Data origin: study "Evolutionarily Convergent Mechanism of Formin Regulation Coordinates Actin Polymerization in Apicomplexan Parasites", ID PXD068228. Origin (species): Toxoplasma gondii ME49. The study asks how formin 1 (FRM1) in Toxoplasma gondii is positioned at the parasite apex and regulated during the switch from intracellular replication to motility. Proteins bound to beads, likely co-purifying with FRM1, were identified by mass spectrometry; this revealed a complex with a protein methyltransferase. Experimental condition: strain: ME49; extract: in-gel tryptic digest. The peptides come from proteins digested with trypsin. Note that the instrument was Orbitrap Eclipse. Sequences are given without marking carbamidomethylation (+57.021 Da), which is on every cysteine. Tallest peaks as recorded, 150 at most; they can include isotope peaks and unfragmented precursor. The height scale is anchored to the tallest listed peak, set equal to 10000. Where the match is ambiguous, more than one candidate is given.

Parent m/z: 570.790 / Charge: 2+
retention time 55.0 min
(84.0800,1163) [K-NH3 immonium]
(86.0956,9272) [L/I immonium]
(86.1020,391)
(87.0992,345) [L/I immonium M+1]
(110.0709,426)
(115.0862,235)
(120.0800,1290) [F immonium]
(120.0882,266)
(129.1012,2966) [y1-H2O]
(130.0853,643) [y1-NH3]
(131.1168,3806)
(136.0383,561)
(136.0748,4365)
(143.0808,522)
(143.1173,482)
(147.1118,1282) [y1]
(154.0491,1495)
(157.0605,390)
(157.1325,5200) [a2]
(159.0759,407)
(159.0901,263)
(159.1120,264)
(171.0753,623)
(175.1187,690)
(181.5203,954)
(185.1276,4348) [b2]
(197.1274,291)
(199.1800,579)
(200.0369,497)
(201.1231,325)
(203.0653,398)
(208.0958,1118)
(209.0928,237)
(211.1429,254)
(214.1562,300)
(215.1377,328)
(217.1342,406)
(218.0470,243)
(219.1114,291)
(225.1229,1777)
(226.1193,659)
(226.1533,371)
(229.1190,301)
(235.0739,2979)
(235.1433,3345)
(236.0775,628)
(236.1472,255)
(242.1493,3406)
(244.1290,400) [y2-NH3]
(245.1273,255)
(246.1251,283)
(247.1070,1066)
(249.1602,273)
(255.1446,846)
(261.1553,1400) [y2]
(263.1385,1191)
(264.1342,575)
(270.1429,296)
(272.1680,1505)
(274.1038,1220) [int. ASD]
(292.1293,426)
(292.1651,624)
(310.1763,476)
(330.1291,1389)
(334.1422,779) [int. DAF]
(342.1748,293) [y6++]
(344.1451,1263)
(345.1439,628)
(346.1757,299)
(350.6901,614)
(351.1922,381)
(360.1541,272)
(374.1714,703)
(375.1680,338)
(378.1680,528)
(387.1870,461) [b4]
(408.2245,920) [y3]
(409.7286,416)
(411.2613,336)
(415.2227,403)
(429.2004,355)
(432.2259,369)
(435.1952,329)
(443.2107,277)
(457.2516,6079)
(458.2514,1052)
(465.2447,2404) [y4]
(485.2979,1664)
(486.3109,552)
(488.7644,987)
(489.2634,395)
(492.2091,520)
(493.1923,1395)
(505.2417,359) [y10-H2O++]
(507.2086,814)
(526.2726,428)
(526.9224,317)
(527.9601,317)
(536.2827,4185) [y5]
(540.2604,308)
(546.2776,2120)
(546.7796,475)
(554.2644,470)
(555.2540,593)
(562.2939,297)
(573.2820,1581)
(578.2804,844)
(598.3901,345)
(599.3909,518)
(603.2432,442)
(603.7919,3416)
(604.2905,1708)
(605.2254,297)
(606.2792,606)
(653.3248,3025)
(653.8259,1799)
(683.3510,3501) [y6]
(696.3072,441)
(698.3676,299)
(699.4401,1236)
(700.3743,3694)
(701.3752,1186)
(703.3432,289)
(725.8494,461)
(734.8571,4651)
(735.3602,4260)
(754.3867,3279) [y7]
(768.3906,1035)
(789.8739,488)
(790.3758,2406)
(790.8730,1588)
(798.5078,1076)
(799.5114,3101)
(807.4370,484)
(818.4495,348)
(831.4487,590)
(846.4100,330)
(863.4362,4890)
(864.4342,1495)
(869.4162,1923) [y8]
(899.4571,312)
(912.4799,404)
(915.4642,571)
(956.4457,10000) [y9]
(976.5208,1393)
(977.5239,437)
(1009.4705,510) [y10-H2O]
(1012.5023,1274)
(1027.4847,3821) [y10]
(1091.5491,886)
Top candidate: LASDAFAGFNK, probability 0.99
Monoisotopic mass: 1139.5611 Da
Intensity explained: 33%
Backbone bonds with an ion: 10 of 10
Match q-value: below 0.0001
Measured neutral mass: 1139.565 Da
Order not fixed by the main ion series: none